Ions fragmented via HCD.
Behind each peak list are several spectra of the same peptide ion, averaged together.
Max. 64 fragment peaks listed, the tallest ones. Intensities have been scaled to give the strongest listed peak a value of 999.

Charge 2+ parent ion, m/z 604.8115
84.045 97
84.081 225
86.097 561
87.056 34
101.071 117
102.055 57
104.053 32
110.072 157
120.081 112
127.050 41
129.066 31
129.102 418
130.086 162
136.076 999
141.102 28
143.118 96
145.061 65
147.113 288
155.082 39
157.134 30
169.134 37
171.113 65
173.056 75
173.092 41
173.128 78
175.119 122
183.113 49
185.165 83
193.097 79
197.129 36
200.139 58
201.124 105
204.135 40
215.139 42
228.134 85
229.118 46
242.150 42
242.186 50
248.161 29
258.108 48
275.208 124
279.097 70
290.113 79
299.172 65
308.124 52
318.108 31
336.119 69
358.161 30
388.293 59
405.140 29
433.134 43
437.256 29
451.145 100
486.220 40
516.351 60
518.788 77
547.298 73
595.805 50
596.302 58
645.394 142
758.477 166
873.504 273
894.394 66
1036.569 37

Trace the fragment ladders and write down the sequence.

For precursor m/z 604.8115 and charge 2+: neutral mass 1207.608 Da.

y ladder, read from the C-terminal end, beginning with water plus a proton (19.018):
y1 147.113: +128.095 = K
y2 275.208: +128.095 = K
y3 388.293: +113.085 = L/I
y4 516.351: +128.058 = Q
y5 645.394: +129.043 = E
y6 758.477: +113.083 = L/I
y7 873.504: +115.027 = D
y8 1036.569: +163.065 = Y
Gap from the last y ion to MH+: 172.05 = a gap, perhaps D + G

b series, N-terminal residue first, counted from a proton (1.007):
b2 173.056: +172.049 = a gap, perhaps D + G
b3 336.119: +163.063 = Y
b4 451.145: +115.026 = D

These steps get as far as [gap 172.049]YDLEQLKK, leaving the gaps open. I and L are not distinguished.

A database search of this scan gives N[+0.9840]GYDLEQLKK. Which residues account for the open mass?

N[+0.9840]G weighs 172.048, for the gap of 172.049.
Whole peptide: calculated 1207.608 Da, measured 1207.608.

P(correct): 0.99
Assigned peaks:
mz,ion
84.045,imm. E-H2O
84.081,imm. K-NH3
86.097,imm. L/I
101.071,imm. Q
102.055,imm. E
129.102,y1-H2O+
130.086,y1-NH3+
136.076,imm. Y
145.061,a2+
147.113,y1+
173.056,b2+
201.124,DL-CO internal
229.118,DL internal
242.150,QL internal
242.186,LK internal
258.108,EQ internal
275.208,y2+
279.097,YD internal
308.124,a3+
318.108,b3-H2O+
336.119,b3+
358.161,DLE internal
388.293,y3+
433.134,b4-H2O+
437.256,y7++
451.145,b4+
486.220,DLEQ internal
516.351,y4+
518.788,y8++
547.298,y9++
595.805,precursor-H2O++
596.302,precursor-NH3++
645.394,y5+
758.477,y6+
873.504,y7+
1036.569,y8+